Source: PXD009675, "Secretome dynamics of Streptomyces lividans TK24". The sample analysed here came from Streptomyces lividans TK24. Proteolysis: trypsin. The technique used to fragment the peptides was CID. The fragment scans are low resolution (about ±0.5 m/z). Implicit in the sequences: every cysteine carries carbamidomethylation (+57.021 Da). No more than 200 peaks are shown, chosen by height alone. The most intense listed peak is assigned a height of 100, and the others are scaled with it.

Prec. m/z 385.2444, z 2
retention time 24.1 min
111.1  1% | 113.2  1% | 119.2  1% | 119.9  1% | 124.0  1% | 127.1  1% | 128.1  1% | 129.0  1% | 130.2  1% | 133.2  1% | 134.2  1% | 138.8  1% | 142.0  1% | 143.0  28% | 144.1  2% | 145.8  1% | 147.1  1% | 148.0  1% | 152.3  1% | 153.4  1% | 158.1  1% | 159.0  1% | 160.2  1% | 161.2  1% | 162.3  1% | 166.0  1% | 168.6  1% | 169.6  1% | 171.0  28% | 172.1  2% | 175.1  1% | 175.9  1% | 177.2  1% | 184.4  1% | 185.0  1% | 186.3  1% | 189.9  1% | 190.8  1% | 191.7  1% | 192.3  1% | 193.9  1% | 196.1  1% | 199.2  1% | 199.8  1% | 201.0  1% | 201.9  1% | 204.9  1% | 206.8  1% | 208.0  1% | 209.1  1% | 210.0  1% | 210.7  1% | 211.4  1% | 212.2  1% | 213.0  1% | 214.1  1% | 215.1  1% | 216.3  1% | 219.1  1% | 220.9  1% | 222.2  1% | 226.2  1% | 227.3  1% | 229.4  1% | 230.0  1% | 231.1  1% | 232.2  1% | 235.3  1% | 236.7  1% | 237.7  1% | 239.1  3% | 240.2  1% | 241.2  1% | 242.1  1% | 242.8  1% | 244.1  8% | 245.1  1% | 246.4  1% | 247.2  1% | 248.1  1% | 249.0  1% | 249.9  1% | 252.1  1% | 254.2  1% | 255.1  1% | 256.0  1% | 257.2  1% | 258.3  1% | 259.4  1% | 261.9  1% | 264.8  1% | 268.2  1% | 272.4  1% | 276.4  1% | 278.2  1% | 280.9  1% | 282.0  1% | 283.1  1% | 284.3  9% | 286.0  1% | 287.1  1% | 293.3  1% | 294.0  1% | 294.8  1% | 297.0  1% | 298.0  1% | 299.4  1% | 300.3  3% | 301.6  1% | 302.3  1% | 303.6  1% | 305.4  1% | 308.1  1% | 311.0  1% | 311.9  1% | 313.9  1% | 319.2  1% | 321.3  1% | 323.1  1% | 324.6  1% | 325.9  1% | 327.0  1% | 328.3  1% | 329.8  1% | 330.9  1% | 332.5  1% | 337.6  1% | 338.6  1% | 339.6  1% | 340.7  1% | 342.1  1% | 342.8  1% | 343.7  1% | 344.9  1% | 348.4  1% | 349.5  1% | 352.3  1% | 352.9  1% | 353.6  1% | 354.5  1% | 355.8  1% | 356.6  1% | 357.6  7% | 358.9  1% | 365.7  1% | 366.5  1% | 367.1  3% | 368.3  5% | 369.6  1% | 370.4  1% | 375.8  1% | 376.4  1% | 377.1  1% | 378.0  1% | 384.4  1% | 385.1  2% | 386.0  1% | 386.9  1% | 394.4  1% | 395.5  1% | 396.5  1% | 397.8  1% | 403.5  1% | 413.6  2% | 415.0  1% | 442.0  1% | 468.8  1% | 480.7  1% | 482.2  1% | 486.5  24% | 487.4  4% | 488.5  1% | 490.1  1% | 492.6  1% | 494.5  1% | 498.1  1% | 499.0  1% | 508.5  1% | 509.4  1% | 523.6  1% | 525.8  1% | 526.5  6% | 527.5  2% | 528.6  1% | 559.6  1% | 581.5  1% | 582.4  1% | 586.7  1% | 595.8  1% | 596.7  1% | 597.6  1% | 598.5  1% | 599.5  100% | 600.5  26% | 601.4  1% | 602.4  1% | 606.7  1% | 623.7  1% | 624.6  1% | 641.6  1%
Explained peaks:
357.6	y3+
486.5	y4+
599.5	y5+
300.3	y5++
284.3	b3+
413.6	b4+
526.5	b5+
143.0	a2+ or b3++
487.4	y4+ iso1
527.5	b5+ iso1
600.5	y5+ iso1
Leading candidate: GLLELPK (high)
Modifications: none
Chemical formula: C36H64N8O10
Share of listed intensity explained: 69%
Cleavages seen: 4 of 6
Measured neutral mass: 768.474 Da